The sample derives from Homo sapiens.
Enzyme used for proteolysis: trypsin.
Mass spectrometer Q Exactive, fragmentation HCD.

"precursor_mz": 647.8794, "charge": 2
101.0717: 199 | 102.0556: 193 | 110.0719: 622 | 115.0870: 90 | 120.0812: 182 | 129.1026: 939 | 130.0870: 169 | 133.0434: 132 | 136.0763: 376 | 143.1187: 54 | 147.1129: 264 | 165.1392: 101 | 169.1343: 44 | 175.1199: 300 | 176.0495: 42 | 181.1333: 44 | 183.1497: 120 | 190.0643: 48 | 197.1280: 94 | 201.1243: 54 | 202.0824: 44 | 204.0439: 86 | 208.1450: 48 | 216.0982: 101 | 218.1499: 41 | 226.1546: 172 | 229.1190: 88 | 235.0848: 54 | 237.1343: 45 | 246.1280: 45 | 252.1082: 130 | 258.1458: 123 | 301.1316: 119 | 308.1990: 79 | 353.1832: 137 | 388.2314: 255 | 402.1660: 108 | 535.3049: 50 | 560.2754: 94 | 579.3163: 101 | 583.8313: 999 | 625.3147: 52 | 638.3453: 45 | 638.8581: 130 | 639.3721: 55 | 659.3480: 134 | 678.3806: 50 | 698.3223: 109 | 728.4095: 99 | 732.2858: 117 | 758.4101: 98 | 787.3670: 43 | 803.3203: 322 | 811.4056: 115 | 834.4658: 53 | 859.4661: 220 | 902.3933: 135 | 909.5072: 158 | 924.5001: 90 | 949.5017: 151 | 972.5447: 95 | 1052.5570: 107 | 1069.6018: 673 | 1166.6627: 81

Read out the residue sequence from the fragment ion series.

The neutral mass is 1293.744 Da for the 2+ precursor at m/z 647.8794.

Here is the y series, read from the C-terminus and starting from water plus a proton (19.018):
y1 175.1199: +156.1021 = R
y(n) 388.2314: +213.1115 = a gap that fits G + R, or N + V (order open)
y(n) 560.2754: +172.0440 = a gap that fits D + G (order open)
y(n) 659.3480: +99.0726 = V
y(n) 758.4101: +99.0621 = V
y(n) 859.4661: +101.0560 = T
y(n) 972.5447: +113.0786 = L/I
y(n) 1069.6018: +97.0571 = P
y(n) 1166.6627: +97.0609 = P
Interval from the last y ion to the full peptide (MH+): 128.09 = K

What the steps support is KPPLTVV[172.0440 Da][213.1115 Da]R; they leave the rest open. L stands for leucine or isoleucine, which have the same mass.

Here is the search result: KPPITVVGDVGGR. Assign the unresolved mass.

172.0440 Da is GD, whose residues add up to 172.048.
213.1115 Da is VGG, whose residues add up to 213.111.
Whole peptide: calculated 1293.740 Da, measured 1293.744.

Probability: 99%
Annotation: y_12++ (583.8313), y_11 (1069.6018), y_1 (175.1199), y_4 (388.2314), y_9 (859.4661), b_2 (226.1546), y_7 (659.3480), y_8 (758.4101), y_10 (972.5447), y_6 (560.2754), y_12 (1166.6627), int(PPI) (308.1990), p-NH3++ (639.3721), y_11++ (535.3049), b_2-H2O (208.1450)